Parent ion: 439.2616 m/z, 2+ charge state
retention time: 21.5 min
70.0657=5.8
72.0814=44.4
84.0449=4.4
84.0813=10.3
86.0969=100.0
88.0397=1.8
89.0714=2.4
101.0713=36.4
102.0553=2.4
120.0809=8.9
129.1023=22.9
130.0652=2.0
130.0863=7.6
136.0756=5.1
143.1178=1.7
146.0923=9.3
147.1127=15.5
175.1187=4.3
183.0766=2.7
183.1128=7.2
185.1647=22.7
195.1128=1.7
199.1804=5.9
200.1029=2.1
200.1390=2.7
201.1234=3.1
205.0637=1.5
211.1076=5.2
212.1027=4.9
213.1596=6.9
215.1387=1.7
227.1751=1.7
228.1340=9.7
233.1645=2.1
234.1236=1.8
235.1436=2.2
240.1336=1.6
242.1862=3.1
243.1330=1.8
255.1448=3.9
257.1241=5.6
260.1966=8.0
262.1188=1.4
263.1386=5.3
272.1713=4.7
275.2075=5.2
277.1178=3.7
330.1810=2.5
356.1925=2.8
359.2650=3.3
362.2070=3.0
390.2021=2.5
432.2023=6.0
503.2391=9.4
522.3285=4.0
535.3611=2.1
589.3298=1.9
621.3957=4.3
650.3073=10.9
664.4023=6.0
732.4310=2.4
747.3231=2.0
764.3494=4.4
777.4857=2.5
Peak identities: 72.08 immonium V, 84.04 immonium Q-NH3, 84.08 immonium K-NH3, 86.10 immonium L/I, 101.07 a1, 129.10 y1-H2O, 130.09 y1-NH3, 136.08 immonium Y, 147.11 y1, 185.16 int(VL-CO), 200.14 int(QV-CO), 213.16 int(VL), 228.13 int(QV), 235.14 int(VY-CO), 242.19 y2-H2O, 257.12 b2, 260.20 y2, 263.14 int(VY), 356.19 b3, 359.27 y3, 362.21 int(VYV), 522.33 y4, 621.40 y5, 732.43 y6-NH3
Plausible peptides:
1) (cam)-AQVYVLK, probability 0.75
Precursor neutral mass: 876.509 Da

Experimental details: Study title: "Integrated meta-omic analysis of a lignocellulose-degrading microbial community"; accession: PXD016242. Experimental condition: organism: SEM1b microbial consortium (Ruminiclostridium thermocellum, Coprothermobacter proteolyticus, Methanothermobacter thermautotrophicus and others); material: cells from culture; medium: spruce cellulose medium; time: 23 h. The protease used was trypsin. Note that the data were acquired on Q Exactive with HCD fragmentation.